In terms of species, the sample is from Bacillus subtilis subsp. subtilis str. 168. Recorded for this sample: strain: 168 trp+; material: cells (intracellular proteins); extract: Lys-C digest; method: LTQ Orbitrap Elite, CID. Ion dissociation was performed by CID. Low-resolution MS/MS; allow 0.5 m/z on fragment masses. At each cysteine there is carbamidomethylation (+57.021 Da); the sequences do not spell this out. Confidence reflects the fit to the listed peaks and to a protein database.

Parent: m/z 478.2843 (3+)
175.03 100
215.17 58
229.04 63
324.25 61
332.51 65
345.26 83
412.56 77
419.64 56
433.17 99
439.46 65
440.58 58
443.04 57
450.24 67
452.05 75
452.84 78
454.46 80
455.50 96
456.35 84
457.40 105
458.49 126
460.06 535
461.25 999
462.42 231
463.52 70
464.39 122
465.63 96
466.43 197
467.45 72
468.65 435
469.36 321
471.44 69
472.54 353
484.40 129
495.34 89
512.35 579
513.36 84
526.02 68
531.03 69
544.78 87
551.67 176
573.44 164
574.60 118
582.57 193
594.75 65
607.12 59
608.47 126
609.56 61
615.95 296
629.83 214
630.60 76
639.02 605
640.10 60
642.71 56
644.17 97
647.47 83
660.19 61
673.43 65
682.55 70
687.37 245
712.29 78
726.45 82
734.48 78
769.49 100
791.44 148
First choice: RLIEIGSYRGIR
Chance of being right: 99%
Could also be: none close
PTMs: none
Theoretical neutral mass: 1431.8310 Da
Error: +0.0 ppm
Backbone bonds with an ion: 8 of 11
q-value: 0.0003
Protein: Small ribosomal subunit protein uS13 (rpsM, P20282)
Position in protein: 79-90
Taxon: Bacillus subtilis
Peaks accounted for: 175.03 y1 | 345.26 y3 | 461.25 y8(2+) | 526.02 y9(2+) | 582.57 y10(2+) | 639.02 y11(2+) | 512.35 b4 | 682.55 b6 | 769.49 b7 | 544.78 b9(2+) | 647.47 y5-NH3 | 495.34 b4-NH3 | 608.47 b5-NH3 | 484.40 y4-NH3 or a4 | 573.44 b10(2+) or y10-H2O(2+) | 629.83 b11(2+) or y11-H2O(2+) | 472.54 p-H2O(3+) | 513.36 b4 iso1 | 609.56 b5-NH3 iso1